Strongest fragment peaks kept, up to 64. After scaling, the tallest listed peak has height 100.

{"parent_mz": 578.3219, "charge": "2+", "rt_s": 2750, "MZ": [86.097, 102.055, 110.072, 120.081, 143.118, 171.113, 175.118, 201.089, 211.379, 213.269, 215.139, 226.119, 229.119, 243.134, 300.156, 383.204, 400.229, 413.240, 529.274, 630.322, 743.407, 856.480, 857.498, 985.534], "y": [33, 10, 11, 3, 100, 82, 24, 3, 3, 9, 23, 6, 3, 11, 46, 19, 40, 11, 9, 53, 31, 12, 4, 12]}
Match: AVELITEPQR, firm
Modified residues: none
Molecular formula: C50H86N14O17
Monoisotopic mass: 1154.6295 Da
Share of listed intensity explained: 94%
Ion assignments: 175.12 is y1 | 400.23 is y3 | 529.27 is y4 | 630.32 is y5 | 743.41 is y6 | 856.48 is y7 | 985.53 is y8 | 171.11 is b2 | 300.16 is b3 | 413.24 is b4 | 383.20 is y3-17 | 143.12 is a2 | 215.14 is int(IT) | 226.12 is int(PQ) | 229.12 is int(VE) | 243.13 is int(EL) | 86.10 is imm L/I | 102.06 is imm E

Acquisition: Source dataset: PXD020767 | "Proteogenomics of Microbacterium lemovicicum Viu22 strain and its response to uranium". The origin of the sample is Microbacterium sp. LEw-1055. Experimental condition: strain: Viu22. The proteins had been digested by trypsin. Instrument for these spectra: Q Exactive HF.